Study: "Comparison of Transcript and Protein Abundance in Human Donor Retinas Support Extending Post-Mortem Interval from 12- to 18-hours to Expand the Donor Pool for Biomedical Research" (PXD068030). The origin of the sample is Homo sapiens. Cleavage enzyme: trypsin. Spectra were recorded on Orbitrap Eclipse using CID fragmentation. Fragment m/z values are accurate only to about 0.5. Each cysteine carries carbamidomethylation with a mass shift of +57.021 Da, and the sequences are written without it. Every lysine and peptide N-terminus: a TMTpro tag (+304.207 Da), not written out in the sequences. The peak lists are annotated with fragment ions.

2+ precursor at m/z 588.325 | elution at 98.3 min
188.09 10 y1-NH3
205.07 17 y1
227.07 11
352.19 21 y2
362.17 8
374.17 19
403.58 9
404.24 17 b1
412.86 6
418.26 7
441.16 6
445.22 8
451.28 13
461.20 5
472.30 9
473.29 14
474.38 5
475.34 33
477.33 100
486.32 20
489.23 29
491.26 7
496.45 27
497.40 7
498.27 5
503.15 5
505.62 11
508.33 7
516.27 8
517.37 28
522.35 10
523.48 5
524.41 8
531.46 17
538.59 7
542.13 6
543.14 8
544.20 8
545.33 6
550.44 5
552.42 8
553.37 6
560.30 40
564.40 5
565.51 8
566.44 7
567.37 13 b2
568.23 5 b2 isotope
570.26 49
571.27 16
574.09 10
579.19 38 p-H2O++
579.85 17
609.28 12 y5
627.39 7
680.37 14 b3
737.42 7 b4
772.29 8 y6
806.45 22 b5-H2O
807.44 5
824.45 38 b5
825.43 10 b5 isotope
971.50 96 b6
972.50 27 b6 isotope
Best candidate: VYIGSFW
Match probability: 99%
Competing matches: nothing close
Cleavage: one end was not made by the enzyme